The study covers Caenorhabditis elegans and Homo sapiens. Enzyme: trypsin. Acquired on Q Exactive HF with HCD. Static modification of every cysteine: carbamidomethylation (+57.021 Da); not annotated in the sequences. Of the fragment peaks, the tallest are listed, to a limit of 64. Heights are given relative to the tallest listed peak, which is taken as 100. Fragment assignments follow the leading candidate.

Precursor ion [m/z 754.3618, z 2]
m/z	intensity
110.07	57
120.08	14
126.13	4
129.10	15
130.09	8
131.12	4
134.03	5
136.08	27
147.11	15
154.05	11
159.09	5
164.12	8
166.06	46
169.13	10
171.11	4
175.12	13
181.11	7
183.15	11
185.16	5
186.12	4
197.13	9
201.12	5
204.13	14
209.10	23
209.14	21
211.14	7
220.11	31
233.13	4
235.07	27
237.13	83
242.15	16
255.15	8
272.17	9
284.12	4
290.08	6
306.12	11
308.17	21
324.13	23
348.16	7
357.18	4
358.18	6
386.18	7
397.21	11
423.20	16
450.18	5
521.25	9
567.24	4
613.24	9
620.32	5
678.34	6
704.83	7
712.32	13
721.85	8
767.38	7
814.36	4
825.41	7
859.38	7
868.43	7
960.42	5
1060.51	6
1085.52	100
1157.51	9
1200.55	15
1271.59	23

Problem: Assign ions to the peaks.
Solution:
y1 +R: 175.12
y2 +P: 272.17
y5 +GWY: 678.34
y6 +F: 825.41
y8 +PY: 1085.52
y9 +D: 1200.55
y10 +A: 1271.59
y11^2+ +H: 704.83
b2 +VH: 237.13
b3 +A: 308.17
b4 +D: 423.20
y2-NH3: 255.15
a2: 209.14
internal HA-CO: 181.11
internal HA: 209.10
internal ADP: 284.12
internal HAD: 324.13
internal PYFGWY: 814.36
imm. H: 110.07
imm. F: 120.08
imm. Y: 136.08
imm. W: 159.09

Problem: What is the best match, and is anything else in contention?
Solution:
  VHADPYFGWYPR, 99%

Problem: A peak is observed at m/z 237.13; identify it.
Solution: The peak at m/z 237.13 comes from b2, that is, the first 2 residues (VH), charge 1+.

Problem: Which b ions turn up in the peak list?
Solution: b2, b3 and b4.